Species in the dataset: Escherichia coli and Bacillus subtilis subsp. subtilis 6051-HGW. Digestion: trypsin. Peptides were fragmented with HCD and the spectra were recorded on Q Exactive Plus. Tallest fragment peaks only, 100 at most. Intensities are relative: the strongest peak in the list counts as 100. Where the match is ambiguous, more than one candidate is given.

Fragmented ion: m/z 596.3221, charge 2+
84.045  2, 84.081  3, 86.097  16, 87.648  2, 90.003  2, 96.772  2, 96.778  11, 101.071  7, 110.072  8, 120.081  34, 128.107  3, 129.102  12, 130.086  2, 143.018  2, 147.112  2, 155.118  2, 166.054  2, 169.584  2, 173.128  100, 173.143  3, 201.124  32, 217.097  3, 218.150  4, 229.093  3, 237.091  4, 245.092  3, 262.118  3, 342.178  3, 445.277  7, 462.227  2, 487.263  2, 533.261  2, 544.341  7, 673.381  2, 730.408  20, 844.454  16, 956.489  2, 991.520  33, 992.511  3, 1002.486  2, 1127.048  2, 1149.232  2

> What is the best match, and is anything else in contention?
TVFNGEVNIAK
Chance of being right: 99%
Other candidates: nothing close

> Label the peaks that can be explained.
173.128 [a2] | 120.081 [imm(F)] | 991.520 [y9] | 201.124 [b2] | 730.408 [y7] | 844.454 [y8] | 86.097 [imm(L/I)] | 129.102 [y1-H2O] | 445.277 [y4] | 544.341 [y5] | 218.150 [y2] | 262.118 [internal FN] | 84.081 [imm(K-NH3)] | 147.112 [y1] | 130.086 [y1-NH3] | 487.263 [y9-H2O 2+] | 84.045 [imm(E-H2O)] | 673.381 [y6] | 956.489 [b9-H2O]